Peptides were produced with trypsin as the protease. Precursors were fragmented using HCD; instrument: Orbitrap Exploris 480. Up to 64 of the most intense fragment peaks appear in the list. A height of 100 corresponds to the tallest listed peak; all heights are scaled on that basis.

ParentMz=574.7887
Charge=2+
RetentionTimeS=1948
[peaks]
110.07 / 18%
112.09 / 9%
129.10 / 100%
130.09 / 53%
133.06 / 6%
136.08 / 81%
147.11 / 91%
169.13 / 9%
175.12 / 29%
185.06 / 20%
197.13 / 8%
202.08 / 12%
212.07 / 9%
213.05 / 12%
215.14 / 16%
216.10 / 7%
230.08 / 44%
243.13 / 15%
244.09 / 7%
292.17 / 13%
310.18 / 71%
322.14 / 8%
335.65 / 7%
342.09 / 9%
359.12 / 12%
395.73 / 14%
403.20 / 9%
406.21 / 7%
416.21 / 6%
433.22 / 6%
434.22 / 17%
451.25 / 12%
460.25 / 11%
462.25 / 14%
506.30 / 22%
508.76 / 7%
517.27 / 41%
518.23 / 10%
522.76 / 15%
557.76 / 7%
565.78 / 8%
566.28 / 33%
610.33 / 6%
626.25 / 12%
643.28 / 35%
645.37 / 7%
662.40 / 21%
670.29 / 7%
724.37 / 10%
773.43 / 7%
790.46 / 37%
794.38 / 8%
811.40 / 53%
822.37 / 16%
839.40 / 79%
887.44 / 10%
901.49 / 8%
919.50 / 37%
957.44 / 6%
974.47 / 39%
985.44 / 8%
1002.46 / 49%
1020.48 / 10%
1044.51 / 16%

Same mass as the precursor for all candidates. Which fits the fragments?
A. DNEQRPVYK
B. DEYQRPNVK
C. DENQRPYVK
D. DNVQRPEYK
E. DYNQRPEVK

Option A, DNEQRPVYK.

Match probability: 0.99
Marked peaks: 147.11 -> y1; 310.18 -> y2; 506.30 -> y4; 662.40 -> y5; 790.46 -> y6; 395.73 -> y6 2+; 919.50 -> y7; 460.25 -> y7 2+; 517.27 -> y8 2+; 230.08 -> b2; 359.12 -> b3; 643.28 -> b5; 322.14 -> b5 2+; 839.40 -> b7; 1002.46 -> b8; 129.10 -> y1-H2O; 130.09 -> y1-NH3; 292.17 -> y2-H2O; 645.37 -> y5-NH3; 773.43 -> y6-NH3; 901.49 -> y7-H2O; 451.25 -> y7-H2O 2+; 508.76 -> y8-NH3 2+; 212.07 -> b2-H2O; 213.05 -> b2-NH3; 342.09 -> b3-NH3; 626.25 -> b5-NH3; 822.37 -> b7-NH3; 985.44 -> b8-NH3; 202.08 -> a2; 811.40 -> a7; 974.47 -> a8; 565.78 -> precursor-H2O 2+; 566.28 -> precursor-NH3 2+; 169.13 -> int(PV-CO); 197.13 -> int(PV); 216.10 -> int(NE-CO); 244.09 -> int(NE); 112.09 -> Imm-R-NH3; 136.08 -> Imm-Y